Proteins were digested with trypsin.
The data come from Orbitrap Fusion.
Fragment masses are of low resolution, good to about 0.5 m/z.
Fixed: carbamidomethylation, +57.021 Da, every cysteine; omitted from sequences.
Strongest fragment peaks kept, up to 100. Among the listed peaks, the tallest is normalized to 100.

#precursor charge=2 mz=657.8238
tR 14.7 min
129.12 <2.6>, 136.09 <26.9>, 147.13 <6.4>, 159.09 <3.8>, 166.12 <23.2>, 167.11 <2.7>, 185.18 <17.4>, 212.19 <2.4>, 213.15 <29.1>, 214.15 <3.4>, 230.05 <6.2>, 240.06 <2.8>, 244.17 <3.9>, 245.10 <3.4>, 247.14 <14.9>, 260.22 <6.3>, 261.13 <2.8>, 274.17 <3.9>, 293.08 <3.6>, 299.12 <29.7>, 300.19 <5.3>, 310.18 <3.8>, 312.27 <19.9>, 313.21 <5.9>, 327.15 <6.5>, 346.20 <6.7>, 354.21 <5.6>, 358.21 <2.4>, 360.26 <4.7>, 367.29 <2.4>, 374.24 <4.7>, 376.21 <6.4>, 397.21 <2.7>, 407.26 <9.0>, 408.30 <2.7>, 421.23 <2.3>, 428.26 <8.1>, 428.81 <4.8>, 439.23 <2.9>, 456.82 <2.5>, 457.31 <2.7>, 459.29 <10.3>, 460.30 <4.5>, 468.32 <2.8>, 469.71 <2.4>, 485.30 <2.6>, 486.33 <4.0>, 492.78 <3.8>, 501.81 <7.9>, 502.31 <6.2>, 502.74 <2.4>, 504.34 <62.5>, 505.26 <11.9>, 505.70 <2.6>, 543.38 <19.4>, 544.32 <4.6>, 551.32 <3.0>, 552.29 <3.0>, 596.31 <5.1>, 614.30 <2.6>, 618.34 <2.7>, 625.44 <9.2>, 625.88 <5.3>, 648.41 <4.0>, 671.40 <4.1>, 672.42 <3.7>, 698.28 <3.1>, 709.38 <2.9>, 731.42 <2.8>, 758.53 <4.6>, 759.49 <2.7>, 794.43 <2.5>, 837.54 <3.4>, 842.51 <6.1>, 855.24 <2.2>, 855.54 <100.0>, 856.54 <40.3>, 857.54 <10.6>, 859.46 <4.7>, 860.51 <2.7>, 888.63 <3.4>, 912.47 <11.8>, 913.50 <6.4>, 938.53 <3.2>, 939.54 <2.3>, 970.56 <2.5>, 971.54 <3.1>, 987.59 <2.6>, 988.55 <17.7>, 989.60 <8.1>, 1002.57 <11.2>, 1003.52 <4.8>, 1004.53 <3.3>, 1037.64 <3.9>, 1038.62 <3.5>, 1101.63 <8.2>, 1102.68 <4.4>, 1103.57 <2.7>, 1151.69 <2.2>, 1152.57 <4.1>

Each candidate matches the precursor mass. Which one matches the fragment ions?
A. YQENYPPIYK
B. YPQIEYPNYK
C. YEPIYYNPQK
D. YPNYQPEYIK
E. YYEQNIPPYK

YYEQNIPPYK, listed as E. Match counts for b and y ions: 5 for A, 7 for B, 4 for C, 5 for D and 10 for E.

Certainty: firm, 99%
Fragment assignments:
y(1) 147.13
y(2) 310.18
y(3) 407.26
y(4) 504.34
y(6) 731.42
y(7) 859.46
y(8) 988.55
b(2) 327.15
b(5) 698.28
y(1)-H2O 129.12
y(7)-NH3 842.51
y(8)-H2O 970.56
y(8)-NH3 971.54
b(6)-NH3 794.43
a(2) 299.12
a(3) 428.26
y(3) isotope 408.30
y(4) isotope 505.26
y(7) isotope 860.51
y(8) isotope 989.60